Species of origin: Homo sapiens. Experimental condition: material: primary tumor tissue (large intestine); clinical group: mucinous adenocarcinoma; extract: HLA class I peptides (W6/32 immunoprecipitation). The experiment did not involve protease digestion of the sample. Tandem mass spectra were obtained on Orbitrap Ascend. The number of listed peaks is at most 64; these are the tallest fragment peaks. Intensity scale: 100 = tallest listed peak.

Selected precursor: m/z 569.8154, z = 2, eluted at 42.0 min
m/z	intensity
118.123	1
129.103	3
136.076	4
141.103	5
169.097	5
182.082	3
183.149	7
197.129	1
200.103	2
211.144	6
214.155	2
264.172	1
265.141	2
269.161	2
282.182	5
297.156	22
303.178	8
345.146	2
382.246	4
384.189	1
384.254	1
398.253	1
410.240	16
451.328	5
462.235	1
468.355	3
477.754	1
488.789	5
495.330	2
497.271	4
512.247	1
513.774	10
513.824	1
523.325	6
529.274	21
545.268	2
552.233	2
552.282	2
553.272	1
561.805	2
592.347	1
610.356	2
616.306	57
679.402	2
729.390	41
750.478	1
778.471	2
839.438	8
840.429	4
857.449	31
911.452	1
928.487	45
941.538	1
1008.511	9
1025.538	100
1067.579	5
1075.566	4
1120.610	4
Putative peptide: IPAQISPEGRA 99%
PTMs: none | Elemental formula: C49H83N15O16 | Theoretical neutral mass: 1137.6142 Da | Error: +1.8 ppm | Intensity explained: 84% | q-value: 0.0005 | Measured neutral mass: 1137.616 Da | Residues the ladder does not order: P7-E8, G9-A11
Ions assigned:
118.123	1	n/a
129.103	3	n/a
136.076	4	n/a
141.103	5	int(PA-CO)
169.097	5	int(PA)
182.082	3	n/a
183.149	7	a2
197.129	1	n/a
200.103	2	int(AQ)
211.144	6	b2
214.155	2	n/a
264.172	1	b3-H2O
265.141	2	y5²⁺
269.161	2	n/a
282.182	5	b3
297.156	22	int(PAQ)
303.178	8	y3
345.146	2	n/a
382.246	4	a4
384.189	1	n/a
384.254	1	n/a
398.253	1	n/a
410.240	16	b4
451.328	5	n/a
462.235	1	n/a
468.355	3	n/a
477.754	1	n/a
488.789	5	n/a
495.330	2	a5
497.271	4	int(PAQIS)
512.247	1	y5-NH3
513.774	10	n/a
513.824	1	n/a
523.325	6	b5
529.274	21	y5
545.268	2	n/a
552.233	2	n/a
552.282	2	n/a
553.272	1	n/a
561.805	2	n/a
592.347	1	b6-H2O
610.356	2	b6
616.306	57	y6
679.402	2	n/a
729.390	41	y7
750.478	1	n/a
778.471	2	n/a
839.438	8	y8-H2O
840.429	4	y8-NH3
857.449	31	y8
911.452	1	y9-NH3
928.487	45	y9
941.538	1	n/a
1008.511	9	y10-NH3
1025.538	100	y10
1067.579	5	n/a
1075.566	4	n/a
1120.610	4	n/a